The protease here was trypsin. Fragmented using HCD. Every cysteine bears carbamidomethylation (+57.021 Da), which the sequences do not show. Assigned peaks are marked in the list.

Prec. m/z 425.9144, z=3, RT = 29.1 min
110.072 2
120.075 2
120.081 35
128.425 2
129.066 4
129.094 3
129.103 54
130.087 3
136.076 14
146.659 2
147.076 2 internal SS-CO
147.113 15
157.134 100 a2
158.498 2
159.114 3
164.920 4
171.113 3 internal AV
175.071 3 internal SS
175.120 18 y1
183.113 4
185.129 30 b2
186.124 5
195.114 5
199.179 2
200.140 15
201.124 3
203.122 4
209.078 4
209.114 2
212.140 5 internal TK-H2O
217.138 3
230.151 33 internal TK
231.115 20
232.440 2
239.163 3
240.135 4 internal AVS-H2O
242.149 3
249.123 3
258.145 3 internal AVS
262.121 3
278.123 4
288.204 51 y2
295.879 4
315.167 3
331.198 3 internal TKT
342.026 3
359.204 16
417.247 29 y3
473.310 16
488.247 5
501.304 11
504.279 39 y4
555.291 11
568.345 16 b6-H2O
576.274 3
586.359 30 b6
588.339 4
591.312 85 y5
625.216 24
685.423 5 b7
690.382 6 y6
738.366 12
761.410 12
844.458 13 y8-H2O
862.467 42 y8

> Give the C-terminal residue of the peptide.
Arginine, written R.

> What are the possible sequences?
{"AITKTAVSSELR": "99%"}

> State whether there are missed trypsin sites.
n = 1; after K4.

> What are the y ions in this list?
y1, y2, y3, y4, y5, y6 and y8.